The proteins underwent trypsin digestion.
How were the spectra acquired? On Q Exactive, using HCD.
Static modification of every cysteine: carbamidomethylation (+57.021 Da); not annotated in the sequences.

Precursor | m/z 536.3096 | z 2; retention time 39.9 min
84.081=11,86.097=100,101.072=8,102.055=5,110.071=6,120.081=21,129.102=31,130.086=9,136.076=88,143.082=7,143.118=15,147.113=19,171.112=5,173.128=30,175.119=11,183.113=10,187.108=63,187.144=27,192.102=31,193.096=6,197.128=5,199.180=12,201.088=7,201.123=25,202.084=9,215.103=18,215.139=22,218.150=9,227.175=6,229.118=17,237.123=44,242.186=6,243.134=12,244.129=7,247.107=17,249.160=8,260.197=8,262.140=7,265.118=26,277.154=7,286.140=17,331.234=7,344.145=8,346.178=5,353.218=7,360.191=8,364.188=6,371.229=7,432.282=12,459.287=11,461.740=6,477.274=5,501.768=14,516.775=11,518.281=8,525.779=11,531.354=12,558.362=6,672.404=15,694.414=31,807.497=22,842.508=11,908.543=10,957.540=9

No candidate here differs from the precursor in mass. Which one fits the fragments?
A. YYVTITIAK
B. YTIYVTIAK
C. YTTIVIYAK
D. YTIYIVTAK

Candidate B.

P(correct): 99%
Ion assignments: 84.081 immonium K-17 | 86.097 immonium L/I | 129.102 y1-18 | 130.086 y1-17 | 136.076 immonium Y | 147.113 y1 | 187.144 internal-TI-28 | 197.128 internal-TI-18 | 201.123 y2-17 | 215.139 internal-TI | 218.150 y2 | 237.123 a2 | 247.107 b2-18 | 249.160 internal-IY-28 | 265.118 b2 | 277.154 internal-IY | 331.234 y3 | 346.178 internal-YVT-18 | 360.191 b3-18 | 364.188 internal-YVT | 432.282 y4 | 477.274 internal-TIYV | 531.354 y5 | 694.414 y6 | 807.497 y7 | 908.543 y8
Probable second peptide in the scan: LDGLNVAQLK/2 at m/z 535.81, with 229.118 b2 | 260.197 y2 | 286.140 b3 | 558.362 y5 | 672.404 y6 | 842.508 y8 | 957.540 y9